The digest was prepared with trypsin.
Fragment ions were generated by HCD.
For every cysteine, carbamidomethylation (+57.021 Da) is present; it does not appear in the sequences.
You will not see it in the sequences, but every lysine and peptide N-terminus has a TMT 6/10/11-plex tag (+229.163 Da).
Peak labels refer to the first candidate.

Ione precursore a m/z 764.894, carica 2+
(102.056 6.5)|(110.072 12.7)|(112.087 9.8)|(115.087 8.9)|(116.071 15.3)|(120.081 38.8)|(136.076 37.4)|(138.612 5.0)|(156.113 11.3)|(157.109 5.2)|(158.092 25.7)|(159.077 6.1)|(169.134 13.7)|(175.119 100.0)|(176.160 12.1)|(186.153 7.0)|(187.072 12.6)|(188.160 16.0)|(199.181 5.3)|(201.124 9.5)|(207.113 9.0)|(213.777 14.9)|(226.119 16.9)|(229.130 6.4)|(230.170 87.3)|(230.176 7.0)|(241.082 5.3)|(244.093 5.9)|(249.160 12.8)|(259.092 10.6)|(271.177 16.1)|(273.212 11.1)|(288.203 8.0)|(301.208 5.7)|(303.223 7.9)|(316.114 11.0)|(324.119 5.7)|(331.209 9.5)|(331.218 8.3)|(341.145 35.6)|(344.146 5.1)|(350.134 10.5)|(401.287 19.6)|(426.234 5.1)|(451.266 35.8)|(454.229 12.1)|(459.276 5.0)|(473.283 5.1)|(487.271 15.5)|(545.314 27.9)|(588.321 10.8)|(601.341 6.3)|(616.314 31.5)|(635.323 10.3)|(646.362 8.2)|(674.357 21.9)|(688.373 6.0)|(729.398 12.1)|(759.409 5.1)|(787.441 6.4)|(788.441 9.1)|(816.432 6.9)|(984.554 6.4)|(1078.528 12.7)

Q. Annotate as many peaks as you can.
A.
175.119  y1
230.170  tag ion
120.081  immonium F
136.076  immonium Y
451.266  y3
616.314  b4
158.092  y1-NH3
271.177  y2-NH3
487.271  b3
1078.528  b8
729.398  b5
273.212  a1
316.114  GEE internal
588.321  a4
350.134  SFD internal
112.087  immonium R-NH3
788.441  a6
288.203  y2
816.432  b6
102.056  immonium E
301.208  b1
157.109  y1-H2O
459.276  a3

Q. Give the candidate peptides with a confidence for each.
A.
#1 AGEELSFDYIR | 99%

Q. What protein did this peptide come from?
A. Histone-lysine N-methyltransferase Su(var)3-9 (Su(var)3-9, P45975), residues 594 to 604; it is shared, with other genes numbering 1.

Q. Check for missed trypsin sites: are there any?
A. No missed sites.

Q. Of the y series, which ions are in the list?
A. y1, y2 and y3.

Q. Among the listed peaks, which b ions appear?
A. b1, b3, b4, b5, b6 and b8.